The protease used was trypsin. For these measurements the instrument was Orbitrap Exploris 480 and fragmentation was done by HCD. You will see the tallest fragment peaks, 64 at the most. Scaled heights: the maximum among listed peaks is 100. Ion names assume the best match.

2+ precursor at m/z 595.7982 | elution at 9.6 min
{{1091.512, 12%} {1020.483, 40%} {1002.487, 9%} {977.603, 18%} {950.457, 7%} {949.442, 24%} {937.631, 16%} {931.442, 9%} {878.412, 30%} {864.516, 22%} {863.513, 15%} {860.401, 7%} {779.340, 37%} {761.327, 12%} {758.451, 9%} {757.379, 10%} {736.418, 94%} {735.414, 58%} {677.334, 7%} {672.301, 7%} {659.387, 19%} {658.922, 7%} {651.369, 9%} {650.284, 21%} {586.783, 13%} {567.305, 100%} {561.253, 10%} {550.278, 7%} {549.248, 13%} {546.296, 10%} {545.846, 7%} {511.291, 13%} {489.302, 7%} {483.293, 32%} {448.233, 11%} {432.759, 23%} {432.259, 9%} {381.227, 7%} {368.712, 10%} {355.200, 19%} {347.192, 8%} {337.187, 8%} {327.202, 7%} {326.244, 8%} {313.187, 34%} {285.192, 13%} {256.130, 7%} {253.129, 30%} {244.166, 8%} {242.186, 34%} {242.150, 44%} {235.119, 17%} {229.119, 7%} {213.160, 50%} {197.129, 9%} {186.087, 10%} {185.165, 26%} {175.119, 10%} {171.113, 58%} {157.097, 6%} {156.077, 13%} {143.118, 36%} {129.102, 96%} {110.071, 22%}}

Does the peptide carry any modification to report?
No.

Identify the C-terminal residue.
Residue: alanine (A).

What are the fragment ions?
* 347.192 = y3
* 549.248 = y5
* 779.340 = y7
* 878.412 = y8
* 949.442 = y9
* 1020.483 = y10
* 1091.512 = y11
* 171.113 = b2
* 242.150 = b3
* 313.187 = b4
* 761.327 = y7-H2O
* 860.401 = y8-H2O
* 931.442 = y9-H2O
* 143.118 = a2
* 285.192 = a4

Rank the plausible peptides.
VAAAVETSDKEA
Confidence: 99%